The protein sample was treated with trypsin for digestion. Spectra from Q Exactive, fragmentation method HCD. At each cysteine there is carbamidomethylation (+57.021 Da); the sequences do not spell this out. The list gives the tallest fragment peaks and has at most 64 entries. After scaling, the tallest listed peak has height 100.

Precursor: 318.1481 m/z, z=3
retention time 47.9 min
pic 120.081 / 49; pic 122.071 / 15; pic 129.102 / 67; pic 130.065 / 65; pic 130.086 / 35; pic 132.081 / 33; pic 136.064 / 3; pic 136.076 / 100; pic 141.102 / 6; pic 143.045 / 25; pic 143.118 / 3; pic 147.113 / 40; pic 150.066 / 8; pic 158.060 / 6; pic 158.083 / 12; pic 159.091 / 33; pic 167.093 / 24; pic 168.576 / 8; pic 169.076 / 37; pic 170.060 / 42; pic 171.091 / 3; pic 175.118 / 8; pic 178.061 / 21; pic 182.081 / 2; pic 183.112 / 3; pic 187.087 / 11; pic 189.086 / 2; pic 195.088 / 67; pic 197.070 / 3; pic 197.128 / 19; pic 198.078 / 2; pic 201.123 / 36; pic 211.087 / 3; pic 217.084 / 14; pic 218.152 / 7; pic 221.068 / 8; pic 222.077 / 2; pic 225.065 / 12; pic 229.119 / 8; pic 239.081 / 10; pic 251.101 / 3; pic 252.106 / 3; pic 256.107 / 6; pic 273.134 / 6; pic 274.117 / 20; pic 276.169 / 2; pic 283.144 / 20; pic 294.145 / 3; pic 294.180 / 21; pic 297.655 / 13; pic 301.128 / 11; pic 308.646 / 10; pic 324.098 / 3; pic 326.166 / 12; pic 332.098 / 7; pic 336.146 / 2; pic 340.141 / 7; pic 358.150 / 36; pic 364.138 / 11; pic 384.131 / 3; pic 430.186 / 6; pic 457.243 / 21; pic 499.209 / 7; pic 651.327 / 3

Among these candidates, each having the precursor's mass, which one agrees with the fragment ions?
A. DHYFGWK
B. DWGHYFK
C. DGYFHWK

B
b and y ion matches: 1 for A, 6 for B and 1 for C.

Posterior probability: 98%
Ion assignments:
| m/z | ion |
|---|---|
| 147.113 | y1 |
| 294.180 | y2 |
| 457.243 | y3 |
| 297.655 | y4²⁺ |
| 651.327 | y5 |
| 326.166 | y5²⁺ |
| 129.102 | y1-H2O |
| 130.086 | y1-NH3 |
| 276.169 | y2-H2O |
| 274.117 | a2 |
| 358.150 | GHY internal |
| 120.081 | F immonium |
| 136.076 | Y immonium |
| 159.091 | W immonium |